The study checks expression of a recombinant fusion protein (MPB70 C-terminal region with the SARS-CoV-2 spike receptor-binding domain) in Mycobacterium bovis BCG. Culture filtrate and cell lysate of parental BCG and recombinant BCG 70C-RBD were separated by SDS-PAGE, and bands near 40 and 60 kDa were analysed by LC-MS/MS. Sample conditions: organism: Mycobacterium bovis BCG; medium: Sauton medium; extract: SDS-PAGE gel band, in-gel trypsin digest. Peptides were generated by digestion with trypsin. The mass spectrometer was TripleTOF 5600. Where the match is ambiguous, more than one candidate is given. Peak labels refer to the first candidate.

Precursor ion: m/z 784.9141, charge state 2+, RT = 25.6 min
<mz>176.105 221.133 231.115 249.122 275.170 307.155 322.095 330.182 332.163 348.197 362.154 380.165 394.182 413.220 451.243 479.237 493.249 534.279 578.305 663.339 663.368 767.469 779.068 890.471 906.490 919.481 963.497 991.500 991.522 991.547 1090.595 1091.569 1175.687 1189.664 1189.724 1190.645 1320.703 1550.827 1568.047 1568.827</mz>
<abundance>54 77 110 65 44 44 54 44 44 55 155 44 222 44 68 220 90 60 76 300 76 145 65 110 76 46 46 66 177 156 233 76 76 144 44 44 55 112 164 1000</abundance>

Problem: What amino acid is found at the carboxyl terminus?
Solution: Lysine (K)

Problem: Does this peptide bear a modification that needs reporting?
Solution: Yes, the peptide bears carbamidomethylation on C13.

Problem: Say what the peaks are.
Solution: 394.182 -> y3, 493.249 -> y4, 663.339 -> y6, 890.471 -> y8, 991.522 -> y9, 1090.595 -> y10, 1189.664 -> y11, 1320.703 -> y12, 249.122 -> b2, 380.165 -> b3, 479.237 -> b4, 578.305 -> b5, 906.490 -> b8, 963.497 -> b9, 231.115 -> b2-18, 362.154 -> b3-18, 221.133 -> a2, 1568.827 -> p, 332.163 -> int TMV

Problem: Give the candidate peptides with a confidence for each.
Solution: FTMVVTNIGLVSC[Carbamidomethyl]K [very high, 99%]